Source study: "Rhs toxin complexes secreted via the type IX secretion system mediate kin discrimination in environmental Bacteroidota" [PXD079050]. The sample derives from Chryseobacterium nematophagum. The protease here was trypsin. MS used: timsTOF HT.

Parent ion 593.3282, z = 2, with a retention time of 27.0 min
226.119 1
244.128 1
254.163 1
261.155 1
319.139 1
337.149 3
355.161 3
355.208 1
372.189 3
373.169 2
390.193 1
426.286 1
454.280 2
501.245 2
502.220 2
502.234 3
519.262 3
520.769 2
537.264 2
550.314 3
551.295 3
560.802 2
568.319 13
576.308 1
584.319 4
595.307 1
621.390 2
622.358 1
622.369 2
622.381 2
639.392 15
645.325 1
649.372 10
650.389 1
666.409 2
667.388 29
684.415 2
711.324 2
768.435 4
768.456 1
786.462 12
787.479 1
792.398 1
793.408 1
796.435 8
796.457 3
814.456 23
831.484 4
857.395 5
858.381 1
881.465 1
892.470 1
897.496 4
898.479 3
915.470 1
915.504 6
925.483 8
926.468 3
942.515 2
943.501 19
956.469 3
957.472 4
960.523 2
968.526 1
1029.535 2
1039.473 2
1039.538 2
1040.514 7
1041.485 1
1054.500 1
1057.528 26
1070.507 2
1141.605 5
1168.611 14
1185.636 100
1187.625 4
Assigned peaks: 261.155 is y2 +NK | 372.189 is y3 +E(-h2o) | 519.262 is y4 +F | 1029.535 is y9 | 254.163 is b2 +RP | 355.208 is b3 +T | 454.280 is b4 +V | 568.319 is b5 +N | 667.388 is b6 +V | 814.456 is b7 +F | 925.483 is b8 +E(-h2o) | 1039.538 is b9 +N | 244.128 is y2-NH3 | 355.161 is y3-NH3 | 501.245 is y4-H2O | 502.234 is y4-NH3 | 915.470 is y8-NH3 | 550.314 is b5-H2O | 551.295 is b5-NH3 | 649.372 is b6-H2O | 796.457 is b7-H2O | 639.392 is a6 | 786.462 is a7 | 897.496 is a8 | 584.319 is parent-H2O 2+ | 1185.636 is parent
Ranking:
1) RPTVNVFE(-h2o)NK: 0.80